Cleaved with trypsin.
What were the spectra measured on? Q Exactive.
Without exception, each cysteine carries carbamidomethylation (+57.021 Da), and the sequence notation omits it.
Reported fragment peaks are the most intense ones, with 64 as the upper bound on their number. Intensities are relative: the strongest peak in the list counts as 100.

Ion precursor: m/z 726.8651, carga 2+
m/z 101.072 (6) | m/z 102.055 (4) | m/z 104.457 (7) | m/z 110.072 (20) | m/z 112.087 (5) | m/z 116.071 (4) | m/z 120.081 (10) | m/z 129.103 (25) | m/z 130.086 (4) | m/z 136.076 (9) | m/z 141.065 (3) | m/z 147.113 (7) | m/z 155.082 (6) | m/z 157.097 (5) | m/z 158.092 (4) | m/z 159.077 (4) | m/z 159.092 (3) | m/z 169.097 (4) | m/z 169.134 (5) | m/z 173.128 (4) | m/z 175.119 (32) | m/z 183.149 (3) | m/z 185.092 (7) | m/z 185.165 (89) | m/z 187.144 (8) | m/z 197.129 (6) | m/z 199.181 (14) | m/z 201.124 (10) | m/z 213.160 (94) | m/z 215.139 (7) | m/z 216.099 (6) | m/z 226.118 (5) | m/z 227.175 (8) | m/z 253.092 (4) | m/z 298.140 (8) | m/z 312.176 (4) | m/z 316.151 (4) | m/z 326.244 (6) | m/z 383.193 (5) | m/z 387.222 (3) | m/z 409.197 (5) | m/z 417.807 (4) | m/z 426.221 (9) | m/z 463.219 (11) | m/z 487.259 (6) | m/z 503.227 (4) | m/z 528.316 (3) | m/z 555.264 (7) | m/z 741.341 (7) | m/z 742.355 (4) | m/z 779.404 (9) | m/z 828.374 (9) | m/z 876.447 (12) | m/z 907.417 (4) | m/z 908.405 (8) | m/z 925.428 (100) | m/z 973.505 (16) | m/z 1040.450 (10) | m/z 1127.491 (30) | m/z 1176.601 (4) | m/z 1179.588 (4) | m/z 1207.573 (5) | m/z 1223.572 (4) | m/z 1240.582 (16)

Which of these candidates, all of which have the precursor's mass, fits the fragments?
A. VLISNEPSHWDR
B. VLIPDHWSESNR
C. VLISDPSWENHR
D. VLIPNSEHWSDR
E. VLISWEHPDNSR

Candidate C. Matches (b and y ions) = 6 for A, 5 for B, 13 for C, 5 for D and 6 for E.

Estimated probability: 99%
Peak identities: 925.428 y7, 213.160 b2, 185.165 a2, 175.119 y1, 1127.491 y9, 110.072 imm(H), 1240.582 y10, 199.181 int LI-CO, 463.219 y7 2+, 1040.450 y8, 201.124 int IS, 828.374 y6, 426.221 y3, 298.140 int ISD-H2O, 908.405 y7-NH3, 227.175 int LI, 741.341 y5, 555.264 y4, 185.092 int PS, 326.244 b3, 157.097 int PS-CO, 409.197 y3-NH3, 112.087 imm(R-NH3), 316.151 int ISD, 312.176 y2, 907.417 y7-H2O, 158.092 y1-NH3, 102.055 imm(E), 173.128 int IS-CO, 159.092 imm(W)